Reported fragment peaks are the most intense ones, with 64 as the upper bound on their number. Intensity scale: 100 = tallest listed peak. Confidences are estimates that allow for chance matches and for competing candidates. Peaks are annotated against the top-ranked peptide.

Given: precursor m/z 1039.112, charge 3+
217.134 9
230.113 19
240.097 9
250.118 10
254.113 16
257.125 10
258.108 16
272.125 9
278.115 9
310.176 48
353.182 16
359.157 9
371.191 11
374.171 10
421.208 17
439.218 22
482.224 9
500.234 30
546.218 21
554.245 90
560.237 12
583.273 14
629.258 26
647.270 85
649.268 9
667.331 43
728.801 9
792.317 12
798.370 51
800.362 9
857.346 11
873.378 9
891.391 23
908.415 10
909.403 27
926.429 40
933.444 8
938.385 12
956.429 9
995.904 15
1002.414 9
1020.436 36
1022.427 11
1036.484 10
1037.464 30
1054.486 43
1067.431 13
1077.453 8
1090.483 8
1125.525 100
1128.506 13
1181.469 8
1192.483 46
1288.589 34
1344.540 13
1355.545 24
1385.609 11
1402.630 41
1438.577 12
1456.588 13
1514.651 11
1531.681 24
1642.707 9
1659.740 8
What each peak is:
mz,ion
310.18,y2
439.22,y3
554.25,y4
667.33,y5
798.37,y6
926.43,y7
1054.49,y8
1125.53,y9
1288.59,y10
1402.63,y11
1531.68,y12
1659.74,y13
1514.65,y25^2
272.13,b3
371.19,b4
500.23,b5
647.27,b6
891.39,b8
1020.44,b9
1077.45,b10
1192.48,b11
1355.55,b12
1456.59,b13
421.21,y3-18
908.42,y7-18
909.40,y7-17
1036.48,y8-18
1037.46,y8-17
1385.61,y11-17
1642.71,y13-17
254.11,b3-18
353.18,b4-18
482.22,b5-18
583.27,b6-64
629.26,b6-18
873.38,b8-18
1438.58,b13-18
230.11,internal TQ
240.10,internal QE-18
250.12,internal NY-28
257.13,internal QQ
258.11,internal QE
278.12,internal NY
359.16,internal TQE
374.17,internal PFE
546.22,internal PFEGD
560.24,internal PSVEM(ox)
Rank 1: SPSVEM(ox)PFEGDYTQENYAQQMIDEYK
Est. probability: 99%
Modified residues: oxidation on M6
Calculated mass: 3114.3110 Da
Share of listed intensity explained: 87%
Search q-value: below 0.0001
Source protein: glycerophosphodiester phosphodiesterase (Esi_0132_0008, D8LEK2)
Location: 224-249
Precursor neutral mass: 3114.314 Da
Order not fixed by the main ion series: P2-S3, P7-F8, Y25-K26

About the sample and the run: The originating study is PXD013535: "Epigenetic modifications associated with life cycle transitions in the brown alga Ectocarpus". Sample from Ectocarpus siliculosus. Recorded for this sample: strain: Ec32; material: histones from isolated nuclei; extract: acid-extracted histones, SDS-PAGE gel band, protease digest. The digestion used trypsin. Recorded with HCD fragmentation (instrument: Q Exactive HF-X).